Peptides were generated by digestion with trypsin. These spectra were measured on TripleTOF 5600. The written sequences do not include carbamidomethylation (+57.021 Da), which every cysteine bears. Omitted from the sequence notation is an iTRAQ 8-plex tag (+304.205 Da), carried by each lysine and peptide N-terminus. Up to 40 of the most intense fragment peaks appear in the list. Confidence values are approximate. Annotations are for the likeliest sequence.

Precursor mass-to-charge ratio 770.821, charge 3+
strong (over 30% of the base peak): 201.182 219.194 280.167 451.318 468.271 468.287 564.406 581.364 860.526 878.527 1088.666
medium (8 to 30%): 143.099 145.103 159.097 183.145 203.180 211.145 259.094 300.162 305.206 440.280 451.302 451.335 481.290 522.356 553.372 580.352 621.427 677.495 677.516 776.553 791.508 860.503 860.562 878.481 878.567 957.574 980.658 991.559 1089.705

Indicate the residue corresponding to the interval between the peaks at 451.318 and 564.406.
A residue mass of 113.084, that of leucine or isoleucine (L/I), matches the observed gap of 113.088.

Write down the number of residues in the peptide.
A total of 15 residues.

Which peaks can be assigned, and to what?
211.145: int(LP), 440.280: a1, 451.318: y1, 468.271: b1, 553.372: a2, 564.406: y2, 581.364: b2, 677.495: y3, 776.553: y4, 791.508: b4, 860.526: b5-H2O, 878.527: b5, 957.574: b6-H2O, 980.658: y6, 1088.666: b7

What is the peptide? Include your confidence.
YLPLSPILEGFVILK
Confidence: very high
Other possibilities: none in contention

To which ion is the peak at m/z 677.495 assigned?
At m/z 677.495 the ion is y3, which denotes the last 3 residues (ILK), charge 1+.

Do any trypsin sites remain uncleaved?
None.

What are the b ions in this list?
b1, b2, b4, b5 and b7.

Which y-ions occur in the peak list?
y1, y2, y3, y4 and y6.